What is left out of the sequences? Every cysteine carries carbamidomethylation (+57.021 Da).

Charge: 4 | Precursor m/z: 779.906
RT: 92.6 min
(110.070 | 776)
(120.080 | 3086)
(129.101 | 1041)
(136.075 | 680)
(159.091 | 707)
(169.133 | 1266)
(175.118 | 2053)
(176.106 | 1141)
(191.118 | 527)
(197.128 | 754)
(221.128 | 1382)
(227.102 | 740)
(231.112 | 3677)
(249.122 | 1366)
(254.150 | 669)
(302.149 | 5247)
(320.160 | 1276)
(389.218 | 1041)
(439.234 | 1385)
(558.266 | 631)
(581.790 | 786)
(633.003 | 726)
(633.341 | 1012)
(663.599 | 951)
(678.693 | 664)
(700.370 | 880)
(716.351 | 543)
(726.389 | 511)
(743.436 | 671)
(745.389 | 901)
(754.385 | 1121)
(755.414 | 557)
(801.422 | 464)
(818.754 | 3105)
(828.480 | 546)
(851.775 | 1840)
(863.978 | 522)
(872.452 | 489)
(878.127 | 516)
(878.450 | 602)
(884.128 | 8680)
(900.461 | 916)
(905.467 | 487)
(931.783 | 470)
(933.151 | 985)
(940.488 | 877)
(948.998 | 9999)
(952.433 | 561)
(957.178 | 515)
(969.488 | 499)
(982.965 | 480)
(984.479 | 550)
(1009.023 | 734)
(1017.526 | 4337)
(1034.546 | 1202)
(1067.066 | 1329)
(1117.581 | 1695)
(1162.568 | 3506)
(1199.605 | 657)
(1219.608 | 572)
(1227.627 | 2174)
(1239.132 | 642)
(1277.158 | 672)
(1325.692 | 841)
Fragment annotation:
ion	m/z
y1	175.118
y3	389.218
y16++	900.461
y17++	948.998
y17+++	633.003
y18++	1017.526
y18+++	678.693
y19++	1067.066
y20++	1117.581
y20+++	745.389
y22++	1227.627
y22+++	818.754
y23++	1277.158
y23+++	851.775
y24++	1325.692
y24+++	884.128
y25+++	933.151
b2	249.122
b3	320.160
b9	984.479
y17-NH3++	940.488
y18-NH3++	1009.023
b2-H2O	231.112
b3-H2O	302.149
b17-H2O++	878.450
a2	221.128
internal PV-CO	169.133
internal PV	197.128
internal EP	227.102
internal PVG	254.150
imm H	110.070
imm F	120.080
imm Y	136.075
imm W	159.091
y17+++ isotope	633.341
Interpretation: FTAFPVGYTVHPGTQGLSVWSEPLRVDR [strong]
Mods: none; Molecular formula: C144H214N38O40; Calculated monoisotopic mass: 3115.5880 Da; Intensity explained: 75%; Bonds covered: 12 of 27; Protein match: Guanylate-binding protein, N-terminal domain-containing protein (TGME49_304990, A0A125YQM6); Residues: 238-265; Organism: Toxoplasma gondii; Observed mass: 3115.595 Da; Order not shown by the fragments: F1-T2, G7-Y8, G13-R25, V26-D27

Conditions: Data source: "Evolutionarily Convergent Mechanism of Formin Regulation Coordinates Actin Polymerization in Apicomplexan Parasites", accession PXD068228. Sample origin: Toxoplasma gondii ME49. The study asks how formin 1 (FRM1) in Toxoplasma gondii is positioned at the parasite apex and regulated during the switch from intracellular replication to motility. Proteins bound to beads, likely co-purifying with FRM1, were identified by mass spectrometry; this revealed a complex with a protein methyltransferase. Proteins were digested with trypsin. Instrument for these spectra: Orbitrap Eclipse.